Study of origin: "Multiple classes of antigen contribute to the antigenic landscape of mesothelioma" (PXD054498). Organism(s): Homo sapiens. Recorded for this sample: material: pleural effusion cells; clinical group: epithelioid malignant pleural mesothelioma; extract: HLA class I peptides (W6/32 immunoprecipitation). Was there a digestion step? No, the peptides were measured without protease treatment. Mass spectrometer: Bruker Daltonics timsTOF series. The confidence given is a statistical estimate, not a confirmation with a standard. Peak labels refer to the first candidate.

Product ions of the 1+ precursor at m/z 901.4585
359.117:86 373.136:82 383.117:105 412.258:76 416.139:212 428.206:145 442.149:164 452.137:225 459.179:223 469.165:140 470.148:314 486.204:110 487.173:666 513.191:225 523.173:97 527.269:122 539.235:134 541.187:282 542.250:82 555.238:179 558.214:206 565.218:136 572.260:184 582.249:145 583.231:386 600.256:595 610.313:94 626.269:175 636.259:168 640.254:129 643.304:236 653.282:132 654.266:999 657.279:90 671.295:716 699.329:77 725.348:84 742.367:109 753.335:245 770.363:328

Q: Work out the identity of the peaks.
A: 359.117 (b3), 373.136 (internal-EDGA), 416.139 (b4), 459.179 (a5), 469.165 (b5-H2O), 470.148 (b5-NH3), 487.173 (b5), 572.260 (a6), 582.249 (b6-H2O), 583.231 (b6-NH3), 600.256 (b6), 643.304 (a7), 653.282 (b7-H2O), 654.266 (b7-NH3), 671.295 (b7), 742.367 (a8), 753.335 (b8-NH3), 770.363 (b8)

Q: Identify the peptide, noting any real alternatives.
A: NEDGALAVL (prob. 0.98)

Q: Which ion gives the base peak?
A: The peak at m/z 654.266 is assigned to b7-NH3, which represents the first 7 residues (NEDGALA), charge 1+ after loss of ammonia.

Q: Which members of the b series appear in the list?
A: b3, b4, b5, b6, b7 and b8.